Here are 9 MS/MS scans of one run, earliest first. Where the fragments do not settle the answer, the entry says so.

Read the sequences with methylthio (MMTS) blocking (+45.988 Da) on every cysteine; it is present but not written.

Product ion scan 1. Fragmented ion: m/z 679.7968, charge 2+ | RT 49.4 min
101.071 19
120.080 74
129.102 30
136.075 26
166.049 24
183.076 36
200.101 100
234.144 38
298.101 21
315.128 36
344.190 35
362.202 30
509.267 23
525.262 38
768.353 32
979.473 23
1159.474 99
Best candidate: AQDFENEYQSK (high, 99%)
PTMs: none
Formula: C58H83N15O23
Bonds covered: 6 of 10
Species: Saccharomyces cerevisiae
Identified fragments:
| m/z | ion |
|---|---|
| 101.071 | imm(Q) |
| 120.080 | imm(F) |
| 129.102 | y1-H2O |
| 136.075 | imm(Y) |
| 183.076 | b2-NH3 |
| 200.101 | b2 |
| 234.144 | y2 |
| 298.101 | b3-NH3 |
| 315.128 | b3 |
| 344.190 | y3-H2O |
| 362.202 | y3 |
| 525.262 | y4 |
| 768.353 | y6 |
| 1159.474 | y9 |

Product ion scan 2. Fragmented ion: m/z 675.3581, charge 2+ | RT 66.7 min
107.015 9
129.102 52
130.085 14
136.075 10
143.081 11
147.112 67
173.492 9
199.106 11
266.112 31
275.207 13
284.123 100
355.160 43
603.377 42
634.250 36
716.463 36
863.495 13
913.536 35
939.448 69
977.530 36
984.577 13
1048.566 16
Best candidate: (ac)-ASTANM(ox)ISQLKK (high, 99%)
PTMs: acetylation on the N-terminus and oxidation on M6
Formula: C56H100N16O20S
Bonds covered: 7 of 11
Species: Saccharomyces cerevisiae
Identified fragments:
| m/z | ion |
|---|---|
| 129.102 | y1-H2O |
| 130.085 | y1-NH3 |
| 147.112 | y1 |
| 275.207 | y2 |
| 284.123 | b3-H2O |
| 355.160 | b4-H2O |
| 603.377 | y5 |
| 634.250 | b6 |
| 716.463 | y6 |
| 863.495 | y7 |
| 913.536 | y8-CH4SO |
| 977.530 | y8 |
| 984.577 | y9-CH4SO |
| 1048.566 | y9 |

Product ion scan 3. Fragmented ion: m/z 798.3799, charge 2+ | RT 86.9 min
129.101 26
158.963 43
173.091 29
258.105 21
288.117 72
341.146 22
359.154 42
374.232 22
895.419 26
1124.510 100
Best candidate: TADALTQYDNELNK (fairly high, 90%)
PTMs: none
Formula: C67H106N18O27
Bonds covered: 5 of 13
Species: Saccharomyces cerevisiae
Identified fragments:
| m/z | ion |
|---|---|
| 129.101 | y1-H2O |
| 173.091 | b2 |
| 288.117 | b3 |
| 341.146 | b4-H2O |
| 359.154 | b4 |
| 895.419 | y7 |
| 1124.510 | y9 |

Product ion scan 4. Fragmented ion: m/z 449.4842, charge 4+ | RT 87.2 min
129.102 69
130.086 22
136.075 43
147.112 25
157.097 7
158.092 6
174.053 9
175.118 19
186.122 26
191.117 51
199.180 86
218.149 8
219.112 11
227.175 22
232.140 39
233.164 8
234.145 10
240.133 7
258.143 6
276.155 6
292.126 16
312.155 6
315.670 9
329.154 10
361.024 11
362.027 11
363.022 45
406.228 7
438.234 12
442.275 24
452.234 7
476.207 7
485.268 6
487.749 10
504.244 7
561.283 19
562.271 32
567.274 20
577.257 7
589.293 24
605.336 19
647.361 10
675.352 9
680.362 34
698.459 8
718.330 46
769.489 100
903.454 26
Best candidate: GRFSNIITSNKWDEK (fairly high, 90%)
PTMs: none
Formula: C79H123N23O25
Bonds covered: 6 of 14
Species: Saccharomyces cerevisiae
Identified fragments:
| m/z | ion |
|---|---|
| 129.102 | y1-H2O |
| 130.086 | y1-NH3 |
| 147.112 | y1 |
| 258.143 | y2-H2O |
| 276.155 | y2 |
| 504.244 | y8++ |
| 562.271 | b5 |
| 577.257 | y4 |
| 647.361 | a6 |
| 675.352 | b6 |

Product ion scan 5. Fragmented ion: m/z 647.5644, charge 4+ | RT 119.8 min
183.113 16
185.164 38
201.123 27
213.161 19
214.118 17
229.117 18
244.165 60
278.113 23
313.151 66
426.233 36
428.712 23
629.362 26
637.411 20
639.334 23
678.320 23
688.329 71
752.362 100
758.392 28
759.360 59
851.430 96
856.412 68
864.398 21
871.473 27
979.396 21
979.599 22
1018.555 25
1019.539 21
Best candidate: LDPGHSALDWHSLTSNPANYYTK (low, 60%) or something else (low, 40%)
Identified fragments:
| m/z | ion |
|---|---|
| 201.123 | a2 |
| 229.117 | b2 |
| 428.712 | y7++ |
| 678.320 | b7 |
| 688.329 | y5 |
| 759.360 | y6 |
| 856.412 | y7 |

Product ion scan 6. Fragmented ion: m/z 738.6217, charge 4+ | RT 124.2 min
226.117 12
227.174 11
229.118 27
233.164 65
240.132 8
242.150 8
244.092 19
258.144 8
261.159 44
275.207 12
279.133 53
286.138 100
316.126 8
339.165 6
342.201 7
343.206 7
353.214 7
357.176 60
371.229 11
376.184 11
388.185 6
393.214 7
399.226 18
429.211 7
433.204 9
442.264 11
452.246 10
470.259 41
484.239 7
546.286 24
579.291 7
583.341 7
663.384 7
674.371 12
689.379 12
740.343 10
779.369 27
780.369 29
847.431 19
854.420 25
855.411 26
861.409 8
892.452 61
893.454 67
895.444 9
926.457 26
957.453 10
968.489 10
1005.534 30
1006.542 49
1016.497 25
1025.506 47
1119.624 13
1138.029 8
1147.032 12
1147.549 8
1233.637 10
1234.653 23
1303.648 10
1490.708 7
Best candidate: GDLLFIDQPTGTGFSVEQNKDEGKIDK (fairly high, 90%)
PTMs: none
Formula: C129H203N33O46
Bonds covered: 9 of 26
Species: Saccharomyces cerevisiae
Identified fragments:
| m/z | ion |
|---|---|
| 258.144 | a3 |
| 286.138 | b3 |
| 342.201 | internal-DLL |
| 357.176 | internal-IDQ |
| 371.229 | a4 |
| 376.184 | internal-FID |
| 399.226 | b4 |
| 546.286 | b5 |
| 579.291 | y10-NH3++ |
| 689.379 | y6 |
| 847.431 | y15++ |
| 926.457 | y17++ |
| 1016.497 | y19-H2O++ |
| 1025.506 | y19++ |
| 1138.029 | y21-H2O++ |
| 1147.032 | y21++ |
| 1303.648 | y11 |

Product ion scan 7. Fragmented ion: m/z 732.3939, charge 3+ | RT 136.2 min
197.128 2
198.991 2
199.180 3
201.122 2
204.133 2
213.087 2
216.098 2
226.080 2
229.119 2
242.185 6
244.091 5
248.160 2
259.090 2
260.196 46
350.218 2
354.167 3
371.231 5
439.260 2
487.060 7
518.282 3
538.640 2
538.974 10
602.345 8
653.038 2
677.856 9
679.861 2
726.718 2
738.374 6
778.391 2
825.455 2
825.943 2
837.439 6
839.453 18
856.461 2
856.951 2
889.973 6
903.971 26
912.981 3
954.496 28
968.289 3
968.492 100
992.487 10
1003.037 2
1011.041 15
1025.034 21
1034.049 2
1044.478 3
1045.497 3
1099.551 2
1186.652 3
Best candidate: (pyro)-QEIIDRVPLRPFTEEEIK (fairly high, 90%)
PTMs: cyclisation to pyroglutamate on the N-terminus
Formula: C99H159N25O31
Bonds covered: 8 of 17
Species: Saccharomyces cerevisiae
Identified fragments:
| m/z | ion |
|---|---|
| 197.128 | internal-VP |
| 201.122 | internal-ID-CO |
| 213.087 | a2 |
| 229.119 | internal-ID |
| 242.185 | y2-H2O |
| 259.090 | internal-EE |
| 260.196 | y2 |
| 354.167 | b3 |
| 371.231 | y3-H2O |
| 518.282 | y4 |
| 602.345 | b10++ |
| 679.861 | y11++ |
| 726.718 | parent-NH3+++ |
| 738.374 | b6 |
| 837.439 | b7 |
| 839.453 | b14++ |
| 856.461 | y14-NH3++ |
| 903.971 | b15++ |
| 912.981 | y15-NH3++ |
| 968.492 | b16++ |
| 992.487 | y8 |
| 1025.034 | b17++ |
| 1034.049 | y17-NH3++ |
| 1186.652 | b10-NH3 |

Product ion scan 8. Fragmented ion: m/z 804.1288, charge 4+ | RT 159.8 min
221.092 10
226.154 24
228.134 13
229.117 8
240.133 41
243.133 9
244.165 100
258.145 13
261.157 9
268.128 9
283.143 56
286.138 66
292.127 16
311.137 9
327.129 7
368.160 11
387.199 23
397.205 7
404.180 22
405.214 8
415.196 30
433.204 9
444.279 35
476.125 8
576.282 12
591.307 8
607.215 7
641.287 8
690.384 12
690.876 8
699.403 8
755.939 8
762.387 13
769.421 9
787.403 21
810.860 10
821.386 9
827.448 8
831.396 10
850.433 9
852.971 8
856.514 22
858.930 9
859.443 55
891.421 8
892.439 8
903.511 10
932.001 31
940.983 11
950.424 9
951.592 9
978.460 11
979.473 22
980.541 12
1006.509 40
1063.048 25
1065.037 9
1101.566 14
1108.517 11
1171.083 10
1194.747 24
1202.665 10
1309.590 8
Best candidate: EGVFYGACSELCGTGHANMPIKIEAVSLPK (fairly high, 90%)
PTMs: only the fixed ones
Formula: C139H221N35O42S5
Bonds covered: 13 of 29
Species: Saccharomyces cerevisiae
Identified fragments:
| m/z | ion |
|---|---|
| 221.092 | internal-YG |
| 226.154 | y2-H2O |
| 243.133 | internal-EL |
| 244.165 | y2 |
| 258.145 | a3 |
| 268.128 | b3-H2O |
| 283.143 | internal-FY-CO |
| 286.138 | b3 |
| 292.127 | internal-YGA |
| 311.137 | internal-FY |
| 368.160 | internal-FYG |
| 405.214 | a4 |
| 415.196 | b4-H2O |
| 433.204 | b4 |
| 444.279 | y4 |
| 755.939 | y14++ |
| 852.971 | y16++ |
| 856.514 | y8 |
| 903.511 | y17++ |
| 932.001 | y18++ |
| 1006.509 | y19++ |
| 1063.048 | y20++ |
| 1171.083 | y22++ |
| 1194.747 | y11 |

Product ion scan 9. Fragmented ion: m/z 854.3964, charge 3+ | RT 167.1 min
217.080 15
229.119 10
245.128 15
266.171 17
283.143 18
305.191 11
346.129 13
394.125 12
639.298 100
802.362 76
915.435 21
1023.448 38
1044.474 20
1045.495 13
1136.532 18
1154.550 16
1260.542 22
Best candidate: EFPHGDSLASLFSEEIYPFCVK (fairly high, 90%)
PTMs: only the fixed ones
Formula: C118H169N25O35S2
Bonds covered: 6 of 21
Species: Saccharomyces cerevisiae
Identified fragments:
| m/z | ion |
|---|---|
| 217.080 | internal-SE |
| 245.128 | internal-FP |
| 394.125 | internal-PFC |
| 639.298 | y5 |
| 802.362 | y6 |
| 915.435 | y7 |
| 1023.448 | b10-H2O |
| 1044.474 | y8 |
| 1136.532 | b11-H2O |
| 1154.550 | b11 |
| 1260.542 | y10 |

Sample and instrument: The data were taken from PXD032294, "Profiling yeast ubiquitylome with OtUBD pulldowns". The material is from Saccharomyces cerevisiae. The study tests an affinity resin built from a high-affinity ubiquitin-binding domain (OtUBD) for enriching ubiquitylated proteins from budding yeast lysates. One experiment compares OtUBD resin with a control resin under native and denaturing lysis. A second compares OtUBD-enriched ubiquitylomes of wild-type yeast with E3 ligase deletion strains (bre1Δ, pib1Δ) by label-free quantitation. Sample details: material: whole cell lysate, affinity pulldown eluate; medium: YPD; time: mid-exponential phase. Proteins were cut into peptides with trypsin. MS/MS acquired on Q Exactive.